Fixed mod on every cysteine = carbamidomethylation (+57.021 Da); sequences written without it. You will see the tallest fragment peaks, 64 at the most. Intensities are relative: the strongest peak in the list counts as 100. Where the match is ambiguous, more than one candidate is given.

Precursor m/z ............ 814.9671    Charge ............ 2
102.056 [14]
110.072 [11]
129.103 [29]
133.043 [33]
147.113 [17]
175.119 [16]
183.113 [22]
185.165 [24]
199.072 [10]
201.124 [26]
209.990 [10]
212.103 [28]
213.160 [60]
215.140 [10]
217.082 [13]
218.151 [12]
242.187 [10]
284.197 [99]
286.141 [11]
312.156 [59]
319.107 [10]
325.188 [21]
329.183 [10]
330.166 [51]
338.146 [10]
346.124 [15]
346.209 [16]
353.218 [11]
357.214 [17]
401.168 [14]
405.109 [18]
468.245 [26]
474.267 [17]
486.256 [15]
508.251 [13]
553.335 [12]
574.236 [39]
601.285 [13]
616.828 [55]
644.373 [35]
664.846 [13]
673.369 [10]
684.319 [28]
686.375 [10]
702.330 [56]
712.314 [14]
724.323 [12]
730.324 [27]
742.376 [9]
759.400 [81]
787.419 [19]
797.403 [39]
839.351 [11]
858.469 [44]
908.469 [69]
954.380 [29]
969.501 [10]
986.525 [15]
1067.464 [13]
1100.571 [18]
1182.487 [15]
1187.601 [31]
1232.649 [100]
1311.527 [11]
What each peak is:
175.12,y1
908.47,y8
1232.65,y11
616.83,y11^2
673.37,y12^2
213.16,b2
284.20,b3
185.17,a2
325.19,internal LPN
110.07,immonium H
First choice: LVALPNLPAHQQTAR (probable, 90%)
Calculated mass: 1627.9158 Da

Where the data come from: Organism(s): Actinia fragacea. The sample: extract: SDT buffer protein extract, trypsin digest. Digestion was done with trypsin. Acquisition: HCD on Q Exactive HF.